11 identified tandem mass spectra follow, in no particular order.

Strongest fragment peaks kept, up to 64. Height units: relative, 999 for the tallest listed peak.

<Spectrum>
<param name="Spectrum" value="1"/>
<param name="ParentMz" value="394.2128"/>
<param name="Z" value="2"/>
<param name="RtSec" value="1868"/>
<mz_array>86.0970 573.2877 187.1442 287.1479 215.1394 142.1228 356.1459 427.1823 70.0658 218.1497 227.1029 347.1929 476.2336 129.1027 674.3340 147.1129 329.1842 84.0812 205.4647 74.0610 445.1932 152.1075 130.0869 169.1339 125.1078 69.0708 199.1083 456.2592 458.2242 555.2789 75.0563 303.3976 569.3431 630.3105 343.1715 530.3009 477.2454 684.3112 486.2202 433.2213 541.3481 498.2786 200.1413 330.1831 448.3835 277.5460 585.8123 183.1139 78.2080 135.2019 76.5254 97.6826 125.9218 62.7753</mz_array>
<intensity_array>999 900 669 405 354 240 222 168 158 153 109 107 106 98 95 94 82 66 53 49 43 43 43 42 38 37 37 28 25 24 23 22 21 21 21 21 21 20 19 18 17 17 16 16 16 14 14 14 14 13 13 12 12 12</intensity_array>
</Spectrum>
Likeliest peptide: ITPEEAK (0.99)
PTMs: none
Elemental formula: C34H58N8O13
Mass error: -1.6 ppm
Bond coverage: 6 of 6
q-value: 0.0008
From protein: Small ribosomal subunit protein eS4, X isoform (RPS4X, P62701)
Marked peaks:
Imm-P 70.0658
Imm-T 74.0610
Imm-K-17 84.0812
Imm-L/I 86.0970
y(1)-18 129.1027
y(1)-17 130.0869
y(1) 147.1129
a(2) 187.1442
int. TP 199.1083
y(2)-18 200.1413
b(2) 215.1394
y(2) 218.1497
int. PE 227.1029
y(5)^2 287.1479
y(3)-18 329.1842
y(3) 347.1929
int. PEE 356.1459
int. PEEA 427.1823
y(4)-18 458.2242
y(4) 476.2336
y(5)-18 555.2789
y(5) 573.2877
y(6) 674.3340

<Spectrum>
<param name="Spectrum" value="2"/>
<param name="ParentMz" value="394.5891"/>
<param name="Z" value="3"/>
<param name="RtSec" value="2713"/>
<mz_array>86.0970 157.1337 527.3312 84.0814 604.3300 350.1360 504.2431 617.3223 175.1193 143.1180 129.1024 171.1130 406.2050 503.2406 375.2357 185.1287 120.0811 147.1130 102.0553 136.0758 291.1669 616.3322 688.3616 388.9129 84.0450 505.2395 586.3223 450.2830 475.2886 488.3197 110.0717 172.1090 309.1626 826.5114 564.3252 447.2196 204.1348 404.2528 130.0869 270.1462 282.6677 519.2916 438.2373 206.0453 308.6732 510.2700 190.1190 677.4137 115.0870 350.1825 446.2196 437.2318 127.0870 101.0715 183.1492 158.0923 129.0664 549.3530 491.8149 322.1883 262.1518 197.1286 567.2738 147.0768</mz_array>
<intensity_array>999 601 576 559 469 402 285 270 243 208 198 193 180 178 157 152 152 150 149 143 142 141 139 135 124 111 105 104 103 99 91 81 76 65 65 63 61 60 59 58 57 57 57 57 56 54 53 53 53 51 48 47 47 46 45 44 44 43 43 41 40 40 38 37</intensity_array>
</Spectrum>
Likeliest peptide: KARPQLILSR (0.99)
PTMs: none
Elemental formula: C52H96N18O13
Mass error: +4.3 ppm
Bond coverage: 7 of 9
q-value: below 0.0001
From protein: Polynucleotide 5'-hydroxyl-kinase NOL9 (NOL9, Q5SY16)
Marked peaks:
Imm-Q-17 84.0450
Imm-K-17 84.0814
Imm-L/I 86.0970
Imm-Q 101.0715
y(1)-17 158.0923
y(1) 175.1193
y(2) 262.1518
b(5)-17^2 282.6677
y(3) 375.2357
precursor-17^3 388.9129
y(4) 488.3197
y(8)^2 491.8149
y(9)^2 527.3312
b(5)-17 564.3252
b(6)-17 677.4137
y(7) 826.5114

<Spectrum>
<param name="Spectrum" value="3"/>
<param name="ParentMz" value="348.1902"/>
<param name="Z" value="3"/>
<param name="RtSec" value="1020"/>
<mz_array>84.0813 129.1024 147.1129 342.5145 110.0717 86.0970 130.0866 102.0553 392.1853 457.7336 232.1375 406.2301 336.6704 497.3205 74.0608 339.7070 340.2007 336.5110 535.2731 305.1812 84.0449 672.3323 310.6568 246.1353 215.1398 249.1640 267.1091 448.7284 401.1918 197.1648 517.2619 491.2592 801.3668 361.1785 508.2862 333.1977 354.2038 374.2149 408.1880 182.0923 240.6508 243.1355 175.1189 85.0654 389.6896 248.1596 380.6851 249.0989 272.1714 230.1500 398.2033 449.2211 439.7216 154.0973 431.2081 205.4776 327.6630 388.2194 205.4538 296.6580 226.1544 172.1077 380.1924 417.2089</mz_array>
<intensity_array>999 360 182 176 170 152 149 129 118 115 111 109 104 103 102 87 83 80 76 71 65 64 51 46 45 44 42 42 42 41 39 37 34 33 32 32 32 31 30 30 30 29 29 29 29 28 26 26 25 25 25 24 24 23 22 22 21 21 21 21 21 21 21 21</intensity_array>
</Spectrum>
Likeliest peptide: KIEHETGTK (0.99)
PTMs: none
Elemental formula: C44H75N13O16
Mass error: +3.2 ppm
Bond coverage: 8 of 8
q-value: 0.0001
From protein: Insulin-like growth factor 2 mRNA-binding protein 2 (IGF2BP2, Q9Y6M1)
Marked peaks:
y(1)^2 74.0608
Imm-E-18 84.0449
Imm-K-17 84.0813
Imm-L/I 86.0970
Imm-E 102.0553
Imm-H 110.0717
y(1)-18 129.1024
y(1)-17 130.0866
y(1) 147.1129
int. IE-28 215.1398
y(2)-18 230.1500
int. IE 243.1355
b(4)-17^2 246.1353
y(2) 248.1596
int. EH-18 249.0989
int. EH 267.1091
y(3) 305.1812
b(5)-17^2 310.6568
y(6)-18^2 327.6630
y(6)^2 336.6704
precursor-17^3 342.5145
b(3)-17 354.2038
b(6)-17^2 361.1785
int. IEH 380.1924
y(4)-18 388.2194
b(7)-17^2 389.6896
y(7)-18^2 392.1853
b(7)^2 398.2033
y(7)^2 401.1918
y(4) 406.2301
b(8)-18^2 439.7216
b(8)^2 448.7284
y(8)-17^2 449.2211
y(8)^2 457.7336
b(4)-17 491.2592
b(4) 508.2862
y(5)-18 517.2619
y(5) 535.2731
y(6) 672.3323
y(7) 801.3668

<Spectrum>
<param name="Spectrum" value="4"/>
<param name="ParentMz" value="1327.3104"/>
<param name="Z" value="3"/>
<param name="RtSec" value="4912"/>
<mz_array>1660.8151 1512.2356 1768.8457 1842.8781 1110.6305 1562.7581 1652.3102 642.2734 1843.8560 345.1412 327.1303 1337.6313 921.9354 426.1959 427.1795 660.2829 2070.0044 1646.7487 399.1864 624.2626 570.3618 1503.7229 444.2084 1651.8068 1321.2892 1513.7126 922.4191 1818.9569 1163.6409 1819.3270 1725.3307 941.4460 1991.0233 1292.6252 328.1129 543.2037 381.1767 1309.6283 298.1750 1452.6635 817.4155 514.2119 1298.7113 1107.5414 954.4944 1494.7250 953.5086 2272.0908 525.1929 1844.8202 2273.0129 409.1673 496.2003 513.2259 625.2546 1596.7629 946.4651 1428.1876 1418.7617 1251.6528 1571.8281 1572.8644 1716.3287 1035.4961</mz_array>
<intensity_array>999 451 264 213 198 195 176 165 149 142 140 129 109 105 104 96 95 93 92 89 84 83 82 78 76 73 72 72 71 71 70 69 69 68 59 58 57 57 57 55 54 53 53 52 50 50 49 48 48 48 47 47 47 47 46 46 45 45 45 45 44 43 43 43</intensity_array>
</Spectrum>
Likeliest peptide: QDTVSEPVTPASLAALQSDVQPVGHDYVEEVRNDEGK (0.90)
PTMs: none
Elemental formula: C169H267N47O64
Mass error: +0.3 ppm
Bond coverage: 16 of 36
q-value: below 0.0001
From protein: Zinc finger RNA-binding protein (ZFR, Q96KR1)
Marked peaks:
int. PVT 298.1750
b(3)-18 327.1303
b(3)-17 328.1129
b(3) 345.1412
b(4)-18 426.1959
b(4)-17 427.1795
b(4) 444.2084
b(5)-18 513.2259
b(5)-17 514.2119
b(6)-18 642.2734
b(6) 660.2829
y(7) 817.4155
y(16)^2 921.9354
y(8) 946.4651
y(18)^2 1035.4961
b(11)-18 1107.5414
y(23)^2 1292.6252
precursor-18^3 1321.2892
y(11) 1337.6313
y(26)^2 1428.1876
y(12) 1452.6635
y(28)-17^2 1503.7229
y(28)^2 1512.2356
y(29)^2 1562.7581
y(14) 1646.7487
y(31)-18^2 1651.8068
y(31)-17^2 1652.3102
y(31)^2 1660.8151
y(32)-18^2 1716.3287
y(32)^2 1725.3307
y(33)^2 1768.8457
y(16) 1842.8781
y(18) 2070.0044
y(20) 2272.0908

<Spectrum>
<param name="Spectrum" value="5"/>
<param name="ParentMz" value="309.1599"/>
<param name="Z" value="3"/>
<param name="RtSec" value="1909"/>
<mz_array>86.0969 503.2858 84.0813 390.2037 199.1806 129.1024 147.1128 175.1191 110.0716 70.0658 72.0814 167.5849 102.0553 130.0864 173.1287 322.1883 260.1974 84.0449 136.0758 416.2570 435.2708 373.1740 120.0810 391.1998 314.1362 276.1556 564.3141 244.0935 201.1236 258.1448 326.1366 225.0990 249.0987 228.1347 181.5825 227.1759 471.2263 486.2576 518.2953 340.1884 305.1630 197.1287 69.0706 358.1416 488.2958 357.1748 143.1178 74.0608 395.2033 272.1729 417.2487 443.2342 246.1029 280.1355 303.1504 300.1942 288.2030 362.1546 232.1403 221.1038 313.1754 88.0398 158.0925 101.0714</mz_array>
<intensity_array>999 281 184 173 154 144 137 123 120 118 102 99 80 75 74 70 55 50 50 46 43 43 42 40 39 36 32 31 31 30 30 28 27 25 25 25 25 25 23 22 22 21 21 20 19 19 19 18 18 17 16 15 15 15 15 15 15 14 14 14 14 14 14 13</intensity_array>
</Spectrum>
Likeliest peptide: HSHEIFR (0.98)
PTMs: none
Elemental formula: C41H60N14O11
Mass error: +1.4 ppm
Bond coverage: 5 of 6
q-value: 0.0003
From protein: Transcription termination factor 1 (TTF1, Q15361)
Marked peaks:
Imm-E-18 84.0449
Imm-L/I 86.0969
Imm-E 102.0553
Imm-H 110.0716
Imm-F 120.0810
y(1)-17 158.0925
y(1) 175.1191
b(3)^2 181.5825
b(2) 225.0990
b(4)^2 246.1029
y(2)-17 305.1630
y(2) 322.1883
b(3) 362.1546
int. EIF 390.2037
y(3) 435.2708
y(4) 564.3141

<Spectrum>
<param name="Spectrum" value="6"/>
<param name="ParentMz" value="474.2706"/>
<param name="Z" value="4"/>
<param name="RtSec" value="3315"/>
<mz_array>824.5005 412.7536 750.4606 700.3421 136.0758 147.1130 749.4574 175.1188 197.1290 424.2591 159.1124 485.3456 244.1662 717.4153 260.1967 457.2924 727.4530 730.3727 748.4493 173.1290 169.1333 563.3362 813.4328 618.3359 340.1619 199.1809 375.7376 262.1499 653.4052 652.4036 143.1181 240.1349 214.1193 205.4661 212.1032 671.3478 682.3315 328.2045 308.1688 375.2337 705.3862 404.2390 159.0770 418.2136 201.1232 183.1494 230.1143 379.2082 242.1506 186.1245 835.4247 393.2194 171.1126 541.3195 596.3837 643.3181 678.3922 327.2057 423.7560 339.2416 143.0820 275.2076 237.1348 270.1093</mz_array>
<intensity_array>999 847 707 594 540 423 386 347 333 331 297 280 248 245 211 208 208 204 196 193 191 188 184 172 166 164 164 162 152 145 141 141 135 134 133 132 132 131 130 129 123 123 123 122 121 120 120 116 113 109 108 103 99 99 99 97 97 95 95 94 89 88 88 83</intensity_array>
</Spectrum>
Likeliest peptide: AAVHTYGIASVPNQPLKK (0.99)
PTMs: none
Elemental formula: C86H140N24O24
Mass error: +3.2 ppm
Bond coverage: 11 of 17
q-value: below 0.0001
From protein: Probable ATP-dependent RNA helicase DDX20 (DDX20, Q9UHI6)
Marked peaks:
Imm-Y 136.0758
b(2) 143.0820
y(1) 147.1130
b(3) 242.1506
y(2) 275.2076
int. PLK 339.2416
int. PNQ 340.1619
b(4) 379.2082
y(7)-17^2 404.2390
y(7)^2 412.7536
y(4) 485.3456
y(10)^2 541.3195
y(5)-17 596.3837
b(6) 643.3181
int. PNQPLK 678.3922
b(7)-18 682.3315
b(7) 700.3421
y(6) 727.4530
b(8) 813.4328
y(7) 824.5005

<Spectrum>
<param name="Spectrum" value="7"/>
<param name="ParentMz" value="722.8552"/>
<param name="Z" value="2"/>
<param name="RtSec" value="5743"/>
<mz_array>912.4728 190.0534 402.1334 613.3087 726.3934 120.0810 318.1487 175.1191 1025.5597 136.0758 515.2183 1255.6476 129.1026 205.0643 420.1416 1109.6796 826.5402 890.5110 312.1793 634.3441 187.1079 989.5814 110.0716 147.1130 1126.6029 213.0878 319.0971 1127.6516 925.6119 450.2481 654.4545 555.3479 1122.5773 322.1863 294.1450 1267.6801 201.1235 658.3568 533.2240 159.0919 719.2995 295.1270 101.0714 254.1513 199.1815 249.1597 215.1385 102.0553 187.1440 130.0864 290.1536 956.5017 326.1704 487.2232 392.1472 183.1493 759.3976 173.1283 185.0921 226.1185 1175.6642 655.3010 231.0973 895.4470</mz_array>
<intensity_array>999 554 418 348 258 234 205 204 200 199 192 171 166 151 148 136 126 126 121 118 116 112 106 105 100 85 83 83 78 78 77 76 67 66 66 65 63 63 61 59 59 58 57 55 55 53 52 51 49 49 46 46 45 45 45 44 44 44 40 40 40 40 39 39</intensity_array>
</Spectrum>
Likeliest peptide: [Acetyl]-M[Oxidation]ETIWIYQFR (0.99)
PTMs: acetylation on the N-terminus and oxidation on M1
Elemental formula: C68H97N15O18S
Mass error: +7.0 ppm
Bond coverage: 9 of 9
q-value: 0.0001
From protein: Ras-related protein Rab-39A (RAB39A, Q14964)
Marked peaks:
Imm-Q 101.0714
Imm-E 102.0553
Imm-F 120.0810
Imm-Y 136.0758
Imm-W 159.0919
y(1) 175.1191
int. TI-28 187.1440
b(1) 190.0534
int. ET-18 213.0878
int. TI 215.1385
int. ET 231.0973
b(2) 319.0971
y(2) 322.1863
a(3) 392.1472
b(3)-18 402.1334
b(3) 420.1416
y(3) 450.2481
b(4)-18 515.2183
b(4) 533.2240
y(4) 613.3087
b(5) 719.2995
y(5) 726.3934
y(6)-17 895.4470
y(6) 912.4728
y(7) 1025.5597
y(8) 1126.6029
y(9) 1255.6476

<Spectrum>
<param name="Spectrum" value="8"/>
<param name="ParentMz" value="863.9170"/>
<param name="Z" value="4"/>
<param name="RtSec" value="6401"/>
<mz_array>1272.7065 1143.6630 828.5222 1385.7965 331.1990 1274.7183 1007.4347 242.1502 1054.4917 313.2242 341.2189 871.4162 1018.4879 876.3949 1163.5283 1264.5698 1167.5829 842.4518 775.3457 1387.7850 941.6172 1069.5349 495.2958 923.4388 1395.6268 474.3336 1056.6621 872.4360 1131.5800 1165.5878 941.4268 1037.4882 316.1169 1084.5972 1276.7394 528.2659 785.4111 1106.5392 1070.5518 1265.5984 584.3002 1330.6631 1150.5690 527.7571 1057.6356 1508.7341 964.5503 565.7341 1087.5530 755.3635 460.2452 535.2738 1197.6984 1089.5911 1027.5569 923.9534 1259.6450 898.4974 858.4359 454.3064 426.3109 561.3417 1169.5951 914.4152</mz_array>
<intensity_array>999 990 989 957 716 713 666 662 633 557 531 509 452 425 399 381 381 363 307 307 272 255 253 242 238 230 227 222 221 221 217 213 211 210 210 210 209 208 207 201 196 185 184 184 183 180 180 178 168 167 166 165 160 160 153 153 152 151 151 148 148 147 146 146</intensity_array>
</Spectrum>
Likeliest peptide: QENHFVEGLLYSLDEAVIMTGVMTDEAEPSK (0.90)
PTMs: none
Elemental formula: C150H234N36O53S2
Mass error: +6.5 ppm
Bond coverage: 14 of 30
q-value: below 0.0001
From protein: Delta(24)-sterol reductase (DHCR24, Q15392)
Marked peaks:
int. DEA 316.1169
y(3) 331.1990
y(4) 460.2452
b(9)^2 527.7571
b(10)^2 584.3002
y(7) 775.3457
y(8) 876.3949
b(16)-18^2 914.4152
b(16)^2 923.4388
b(8) 941.4268
y(9) 1007.4347
y(19)^2 1018.4879
b(9)-17 1037.4882
b(9) 1054.4917
b(10)-17 1150.5690
y(11) 1163.5283
b(10) 1167.5829
y(12) 1264.5698
b(11) 1330.6631
y(13) 1395.6268

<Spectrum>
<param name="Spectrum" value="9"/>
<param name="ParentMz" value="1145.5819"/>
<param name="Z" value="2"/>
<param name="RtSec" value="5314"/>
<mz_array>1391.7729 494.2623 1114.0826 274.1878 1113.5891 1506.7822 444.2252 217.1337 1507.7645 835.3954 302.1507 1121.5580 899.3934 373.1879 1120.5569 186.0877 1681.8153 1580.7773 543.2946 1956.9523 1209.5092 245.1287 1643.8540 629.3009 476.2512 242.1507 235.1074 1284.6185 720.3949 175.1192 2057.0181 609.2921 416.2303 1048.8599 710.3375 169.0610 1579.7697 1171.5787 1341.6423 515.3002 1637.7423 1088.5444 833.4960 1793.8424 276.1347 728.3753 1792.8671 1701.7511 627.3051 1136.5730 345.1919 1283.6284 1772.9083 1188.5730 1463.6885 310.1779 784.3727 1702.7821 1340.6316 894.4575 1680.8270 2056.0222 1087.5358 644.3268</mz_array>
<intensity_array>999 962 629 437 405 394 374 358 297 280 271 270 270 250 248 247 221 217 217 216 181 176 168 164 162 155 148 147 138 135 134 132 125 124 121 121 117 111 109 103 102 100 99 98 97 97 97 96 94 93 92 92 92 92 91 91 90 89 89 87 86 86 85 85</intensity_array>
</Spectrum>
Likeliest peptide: ASVM[Oxidation]LEHDPQYAVILAFDVR (0.90)
PTMs: oxidation on M4
Elemental formula: C103H160N26O31S
Mass error: +1.3 ppm
Bond coverage: 8 of 19
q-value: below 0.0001
From protein: Eukaryotic translation initiation factor 5B (EIF5B, O60841)
Marked peaks:
y(1) 175.1192
y(2) 274.1878
b(6)-18 629.3009
y(6) 720.3949
b(7) 784.3727
y(7) 833.4960
b(8)-64 835.3954
b(8) 899.3934
precursor-64^2 1113.5891
precursor-64^2 isotope 1114.0826
precursor-18^2 1136.5730
y(12) 1391.7729
y(13) 1506.7822
y(14) 1643.8540
y(15) 1772.9083

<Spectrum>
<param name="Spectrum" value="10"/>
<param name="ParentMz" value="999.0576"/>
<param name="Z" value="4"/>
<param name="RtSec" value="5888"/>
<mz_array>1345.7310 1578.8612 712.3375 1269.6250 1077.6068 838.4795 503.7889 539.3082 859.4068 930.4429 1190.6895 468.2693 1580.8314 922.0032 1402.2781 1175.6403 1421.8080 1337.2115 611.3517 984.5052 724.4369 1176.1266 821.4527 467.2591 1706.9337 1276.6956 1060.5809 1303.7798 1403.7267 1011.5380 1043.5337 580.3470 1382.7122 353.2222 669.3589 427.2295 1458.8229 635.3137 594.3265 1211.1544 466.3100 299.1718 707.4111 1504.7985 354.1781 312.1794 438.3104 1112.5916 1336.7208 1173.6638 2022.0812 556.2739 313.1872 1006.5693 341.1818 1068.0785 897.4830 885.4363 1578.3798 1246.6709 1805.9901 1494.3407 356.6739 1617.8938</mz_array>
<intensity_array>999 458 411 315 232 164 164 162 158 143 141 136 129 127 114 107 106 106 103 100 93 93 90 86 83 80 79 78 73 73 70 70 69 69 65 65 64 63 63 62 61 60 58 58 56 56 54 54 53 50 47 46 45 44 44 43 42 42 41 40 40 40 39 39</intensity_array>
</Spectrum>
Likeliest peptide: IQANLAINPAALLPTAASQISEVKPVLPELAFPSSEHR (0.99)
PTMs: none
Elemental formula: C180H294N48O54
Mass error: +7.0 ppm
Bond coverage: 23 of 37
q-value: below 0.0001
Marked peaks:
int. ANL 299.1718
y(2) 312.1794
b(3) 313.1872
int. PTAA 341.1818
int. PAAL 353.2222
int. NPAA 354.1781
y(6)^2 356.6739
b(4) 427.2295
int. KPVL 438.3104
int. PTAASQ 556.2739
b(6)-17 594.3265
b(6) 611.3517
y(11)^2 635.3137
b(7)-17 707.4111
y(6) 712.3375
b(7) 724.4369
b(8)-17 821.4527
b(8) 838.4795
y(7) 859.4068
y(25)^3 897.4830
y(8) 930.4429
b(10) 1006.5693
y(18)^2 1011.5380
y(9) 1043.5337
b(11)-17 1060.5809
y(19)^2 1068.0785
b(11) 1077.6068
b(12)-17 1173.6638
y(21)^2 1175.6403
b(12) 1190.6895
y(22)^2 1211.1544
y(23)^2 1246.6709
y(11) 1269.6250
b(13) 1303.7798
y(25)-18^2 1336.7208
y(25)-17^2 1337.2115
y(25)^2 1345.7310
y(12) 1382.7122
y(26)^2 1402.2781
y(27)^2 1458.8229
y(28)^2 1494.3407
y(30)^2 1578.3798
y(15) 1706.9337
y(16) 1805.9901
y(18) 2022.0812

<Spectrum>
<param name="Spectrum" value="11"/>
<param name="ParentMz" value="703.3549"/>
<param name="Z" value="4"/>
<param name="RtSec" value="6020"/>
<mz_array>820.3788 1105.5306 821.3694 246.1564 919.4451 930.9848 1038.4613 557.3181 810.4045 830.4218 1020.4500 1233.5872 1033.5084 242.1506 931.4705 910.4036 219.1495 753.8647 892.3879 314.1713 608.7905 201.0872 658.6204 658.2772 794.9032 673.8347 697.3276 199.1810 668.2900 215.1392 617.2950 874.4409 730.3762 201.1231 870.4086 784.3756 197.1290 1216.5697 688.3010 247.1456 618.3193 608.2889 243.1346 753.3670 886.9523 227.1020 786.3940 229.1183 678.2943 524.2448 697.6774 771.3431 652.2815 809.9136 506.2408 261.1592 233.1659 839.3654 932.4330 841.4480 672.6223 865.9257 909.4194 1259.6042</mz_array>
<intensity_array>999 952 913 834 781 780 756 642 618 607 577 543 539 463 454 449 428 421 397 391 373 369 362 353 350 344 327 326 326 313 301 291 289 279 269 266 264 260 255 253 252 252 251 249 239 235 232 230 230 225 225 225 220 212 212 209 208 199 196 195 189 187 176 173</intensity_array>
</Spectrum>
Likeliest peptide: ESVAHWEAQIAEIIQWVSDEKDAR (0.99)
PTMs: none
Elemental formula: C124H188N34O41
Mass error: +8.3 ppm
Bond coverage: 14 of 23
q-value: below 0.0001
From protein: Serine/threonine-protein kinase MRCK beta (CDC42BPB, Q9Y5S2)
Marked peaks:
int. EA 201.0872
int. EI-28 215.1392
int. QI 242.1506
int. EI 243.1346
y(2) 246.1564
int. IAE 314.1713
b(5)-18 506.2408
b(5) 524.2448
y(10)-18^2 608.2889
y(10)-17^2 608.7905
y(10)^2 617.2950
y(5) 618.3193
y(11)^2 673.8347
y(12)^2 730.3762
y(13)-17^2 786.3940
y(13)^2 794.9032
y(7) 820.3788
y(14)^2 830.4218
b(7) 839.3654
y(15)^2 886.9523
b(8)-18 892.3879
b(8) 910.4036
y(8) 919.4451
b(9)-18 1020.4500
b(9) 1038.4613
y(9) 1105.5306
y(10)-17 1216.5697
y(10) 1233.5872

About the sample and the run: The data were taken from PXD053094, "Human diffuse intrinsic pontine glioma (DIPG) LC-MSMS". The sample analysed here came from Homo sapiens. Protease used: trypsin. MS2 spectra: HCD, acquired on Q Exactive HF.